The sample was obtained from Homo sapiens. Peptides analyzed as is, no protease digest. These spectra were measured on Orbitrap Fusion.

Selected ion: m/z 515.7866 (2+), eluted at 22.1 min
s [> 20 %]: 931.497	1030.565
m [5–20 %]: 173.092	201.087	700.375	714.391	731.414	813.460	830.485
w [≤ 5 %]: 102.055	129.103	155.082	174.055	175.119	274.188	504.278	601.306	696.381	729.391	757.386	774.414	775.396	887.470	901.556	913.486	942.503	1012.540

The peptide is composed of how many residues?
9 residues in total.

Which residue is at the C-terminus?
V = valine.

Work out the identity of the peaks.
1030.565 is parent, 813.460 is y7-17, 700.375 is y6-17, 830.485 is y7, 201.087 is b2, 173.092 is a2, 757.386 is b7, 913.486 is b8, 504.278 is y4, 942.503 is y8-17, 729.391 is a7, 274.188 is y2, 102.055 is immonium E

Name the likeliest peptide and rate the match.
#1 AELGRTERV (0.99)

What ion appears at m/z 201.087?
Identity of m/z 201.087: b2 - the first 2 residues (AE), charge 1+.

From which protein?
Copine-1 (CPNE1, Q99829), residues 42 to 50.